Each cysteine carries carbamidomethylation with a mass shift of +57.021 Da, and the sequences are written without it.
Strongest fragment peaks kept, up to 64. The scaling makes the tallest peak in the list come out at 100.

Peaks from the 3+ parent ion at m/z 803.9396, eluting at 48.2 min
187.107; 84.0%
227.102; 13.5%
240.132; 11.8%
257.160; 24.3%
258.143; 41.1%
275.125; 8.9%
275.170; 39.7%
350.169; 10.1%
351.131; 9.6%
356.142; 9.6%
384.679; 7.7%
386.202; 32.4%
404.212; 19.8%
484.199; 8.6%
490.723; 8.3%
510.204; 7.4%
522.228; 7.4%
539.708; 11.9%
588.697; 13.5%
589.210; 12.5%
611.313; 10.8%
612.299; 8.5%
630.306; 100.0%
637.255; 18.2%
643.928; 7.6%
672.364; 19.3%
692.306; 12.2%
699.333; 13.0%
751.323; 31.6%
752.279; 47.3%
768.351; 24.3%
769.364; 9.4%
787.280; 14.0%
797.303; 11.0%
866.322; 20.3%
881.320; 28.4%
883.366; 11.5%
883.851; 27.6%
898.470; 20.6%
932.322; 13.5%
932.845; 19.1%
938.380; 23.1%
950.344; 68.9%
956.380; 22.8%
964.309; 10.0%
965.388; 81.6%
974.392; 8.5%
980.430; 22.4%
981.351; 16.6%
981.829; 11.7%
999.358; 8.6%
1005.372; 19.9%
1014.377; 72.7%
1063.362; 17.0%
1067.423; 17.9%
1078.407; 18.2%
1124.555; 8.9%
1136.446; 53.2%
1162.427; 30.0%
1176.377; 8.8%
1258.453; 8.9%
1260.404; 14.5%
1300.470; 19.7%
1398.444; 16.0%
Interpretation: SVYSDRDDES[Phospho]PDS[Phospho]S[Phospho]PEEQK (very strong)
Formula: C87H135N24O50P3 | Calculated mass: 2408.7972 Da | Mass error: -0.1 ppm | Intensity explained: 45% | Precursor neutral mass: 2408.797 Da | Order not shown by the fragments: S1-V2, S4-D8, P11-D12, P15-E16, Q18-K19
Explained peaks:
- b2, 187.107
- internal PE, 227.102
- y2-H2O, 257.160
- y2-NH3, 258.143
- y2, 275.170
- b3, 350.169
- internal PEE, 356.142
- y3-H2O, 386.202
- y3, 404.212
- internal PEEQ, 484.199
- internal YSDR, 522.228
- y9-H3PO4++, 539.708
- y9++, 588.697
- y5-H2O, 612.299
- y5, 630.306
- y6-H3PO4, 699.333
- y6, 797.303
- y7-H3PO4, 866.322
- b8, 938.380
- y7, 964.309
- y8-H3PO4, 981.351
- y16-H3PO4++, 981.829
- y17-H3PO4++, 1063.362
- b9, 1067.423
- y9-H3PO4, 1078.407
- b10-H3PO4, 1136.446
- y9, 1176.377

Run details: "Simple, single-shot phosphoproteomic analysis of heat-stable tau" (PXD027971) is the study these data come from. The study's record names Macaca mulatta and Rattus norvegicus. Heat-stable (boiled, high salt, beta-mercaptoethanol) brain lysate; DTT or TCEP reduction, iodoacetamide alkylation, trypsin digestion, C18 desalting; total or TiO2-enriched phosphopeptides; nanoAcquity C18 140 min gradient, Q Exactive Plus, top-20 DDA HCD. The enzyme used for digestion was trypsin.